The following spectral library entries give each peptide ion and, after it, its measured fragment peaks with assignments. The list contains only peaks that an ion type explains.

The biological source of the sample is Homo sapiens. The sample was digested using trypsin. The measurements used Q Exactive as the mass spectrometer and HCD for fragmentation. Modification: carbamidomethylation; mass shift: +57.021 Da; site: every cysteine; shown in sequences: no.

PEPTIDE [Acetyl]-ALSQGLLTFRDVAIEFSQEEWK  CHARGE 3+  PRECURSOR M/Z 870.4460
    201.1233=0.153 = LS internal
    216.0976=0.168 = SQ internal
    227.1388=0.631 = b2
    296.1600=0.209 = b3-18
    314.1712=0.343 = b3
    333.1910=0.343 = y2
    442.2303=0.134 = b4
    499.2503=0.741 = b5
    591.2711=0.135 = y4
    612.3340=0.365 = b6
    707.8867=0.133 = b13^2
    719.3322=0.143 = y5
    725.4140=0.143 = b7
    806.3663=0.621 = y6
    892.4319=0.206 = y14^2
    942.9621=0.445 = y15^2
    953.4361=0.803 = y7
    999.5028=0.669 = y16^2
    1056.0391=0.213 = y17^2
    1082.4813=0.733 = y8
    1084.5532=1.000 = y18^2
    1148.5906=0.288 = y19^2
    1192.1053=0.372 = y20^2
    1195.5667=0.411 = y9
    1244.6698=0.310 = b11
    1266.5973=0.329 = y10
    1343.7405=0.232 = b12
    1414.7710=0.605 = b13
    1527.8541=0.127 = b14
    1528.8552=0.145 = b14+i
Certainty: 99%

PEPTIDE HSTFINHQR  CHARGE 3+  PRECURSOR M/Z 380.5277
    84.0450=0.159 = imm Q-17
    86.0969=1.000 = imm L/I
    87.0558=0.101 = imm N
    101.0712=0.120 = imm Q
    110.0715=0.953 = imm H
    112.0865=0.067 = imm R-17
    120.0809=0.168 = imm F
    175.1189=0.220 = y1
    220.6213=0.149 = y3^2
    225.0985=0.104 = b2
    303.1772=0.126 = y2
    374.8537=0.208 = prec-17^3
    440.2363=0.177 = y3
    473.2150=0.139 = b4
    537.2479=0.074 = y4-17
    554.2798=0.209 = y4
Certainty: 99%

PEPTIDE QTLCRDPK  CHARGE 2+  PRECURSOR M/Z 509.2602
    84.0451=0.018 = imm Q-17
    84.0813=0.122 = imm K-17
    86.0970=0.034 = imm L/I
    101.0715=0.029 = a1
    101.1076=0.035 = imm K
    129.1023=0.201 = y1-18
    130.0865=0.028 = y1-17
    147.1127=0.117 = y1
    226.1549=0.122 = y2-18
    230.1133=0.020 = b2
    244.1654=1.000 = y2
    378.6755=0.028 = b6-18^2
    500.2559=0.125 = prec-18^2
    675.3254=0.020 = y5
    756.3425=0.096 = b6-18
    757.3296=0.272 = b6-17
    774.3546=0.746 = b6
    788.4065=0.054 = y6
    889.4529=0.024 = y7
Certainty: 99%